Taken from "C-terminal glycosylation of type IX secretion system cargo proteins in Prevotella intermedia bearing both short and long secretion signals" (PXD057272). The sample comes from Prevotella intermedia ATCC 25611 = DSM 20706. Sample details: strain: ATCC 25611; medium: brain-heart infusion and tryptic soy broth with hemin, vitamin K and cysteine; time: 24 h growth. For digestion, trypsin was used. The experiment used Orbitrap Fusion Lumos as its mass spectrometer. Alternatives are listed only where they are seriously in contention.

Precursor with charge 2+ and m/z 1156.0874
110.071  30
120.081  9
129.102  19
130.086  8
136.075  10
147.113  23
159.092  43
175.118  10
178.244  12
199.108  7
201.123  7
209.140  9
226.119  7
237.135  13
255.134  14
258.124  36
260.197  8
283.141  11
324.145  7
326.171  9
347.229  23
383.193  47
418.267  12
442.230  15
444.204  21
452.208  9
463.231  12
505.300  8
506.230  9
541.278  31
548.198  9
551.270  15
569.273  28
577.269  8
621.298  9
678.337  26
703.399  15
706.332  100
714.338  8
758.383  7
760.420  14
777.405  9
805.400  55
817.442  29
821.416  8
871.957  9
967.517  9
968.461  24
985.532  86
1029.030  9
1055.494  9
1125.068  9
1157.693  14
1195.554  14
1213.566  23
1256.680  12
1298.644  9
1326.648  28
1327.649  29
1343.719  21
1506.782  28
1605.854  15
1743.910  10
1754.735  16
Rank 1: [Delta:H(2)C(2)]-IDAGWHVYSTGLPAGGPTSASIK
Reliability: strong, 90%
Modifications: an acetaldehyde adduct on the N-terminus
Theoretical neutral mass: 2310.1644 Da
Precursor error: -1.8 ppm
Matched intensity: 79%
Cleavages seen: 18 of 22
Order not fixed by the main ion series: I1-D2, T10-G11, P13-A14, P17-T18
Matched peaks: 706.332 is b6 | 985.532 is y11 | 805.400 is b7 | 383.193 is b4 | 159.092 is imm(W) | 541.278 is a5 | 110.071 is imm(H) | 1327.649 is b12 isotope | 817.442 is y9 | 1326.648 is b12 | 569.273 is b5 | 1506.782 is y16 | 678.337 is a6 | 968.461 is b8 | 147.113 is y1 | 347.229 is y3 | 1213.566 is b11 | 1343.719 is y15 | 129.102 is y1-H2O | 703.399 is y7 | 1605.854 is y17 | 255.134 is b2 | 760.420 is y8 | 1195.554 is b11-H2O | 237.135 is int. HV | 418.267 is y4 | 1256.680 is y14 | 283.141 is int. PAGG | 136.075 is imm(Y) | 326.171 is b3 | 777.405 is a7 | 1055.494 is b9 | 209.140 is int. HV-CO | 967.517 is y11-H2O | 871.957 is y18^2+ | 1029.030 is y21^2+ | 505.300 is y5 | 260.197 is y2 | 130.086 is y1-NH3 | 226.119 is int. PAG | 324.145 is int. WH | 199.108 is int. PT | 201.123 is int. SI